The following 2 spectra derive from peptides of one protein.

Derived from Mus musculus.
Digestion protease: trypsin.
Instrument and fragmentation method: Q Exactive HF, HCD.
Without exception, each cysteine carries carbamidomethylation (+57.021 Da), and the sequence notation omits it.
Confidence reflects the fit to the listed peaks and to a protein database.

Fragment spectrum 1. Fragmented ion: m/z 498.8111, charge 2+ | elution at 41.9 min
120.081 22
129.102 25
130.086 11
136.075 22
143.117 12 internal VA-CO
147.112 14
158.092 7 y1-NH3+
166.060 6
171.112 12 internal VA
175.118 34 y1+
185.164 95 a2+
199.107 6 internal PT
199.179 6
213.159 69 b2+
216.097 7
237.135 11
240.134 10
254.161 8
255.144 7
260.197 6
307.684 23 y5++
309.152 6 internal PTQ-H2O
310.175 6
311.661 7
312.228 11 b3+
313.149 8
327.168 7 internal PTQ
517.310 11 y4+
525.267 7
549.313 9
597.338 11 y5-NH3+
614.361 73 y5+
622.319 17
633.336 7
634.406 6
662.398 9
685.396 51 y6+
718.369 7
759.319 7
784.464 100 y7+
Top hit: LVVAPTQLR [99%]

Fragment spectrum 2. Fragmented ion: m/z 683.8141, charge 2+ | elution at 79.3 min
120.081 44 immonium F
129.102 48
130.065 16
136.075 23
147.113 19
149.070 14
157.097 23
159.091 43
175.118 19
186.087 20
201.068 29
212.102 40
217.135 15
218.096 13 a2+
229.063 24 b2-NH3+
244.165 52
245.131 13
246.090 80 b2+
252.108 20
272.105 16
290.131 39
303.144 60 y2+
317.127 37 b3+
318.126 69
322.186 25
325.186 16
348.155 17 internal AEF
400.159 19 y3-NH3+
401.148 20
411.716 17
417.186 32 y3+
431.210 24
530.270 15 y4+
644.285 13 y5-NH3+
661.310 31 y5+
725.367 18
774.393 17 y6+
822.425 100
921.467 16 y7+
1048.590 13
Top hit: MNAEFIMLNHF [99%]

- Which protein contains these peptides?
  Zinc phosphodiesterase ELAC protein 2 (Elac2, Q80Y81).

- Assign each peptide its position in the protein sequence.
  LVVAPTQLR (573-581), MNAEFIMLNHF (711-721).

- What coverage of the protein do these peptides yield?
  Together they cover 20 out of 831 residues (2%).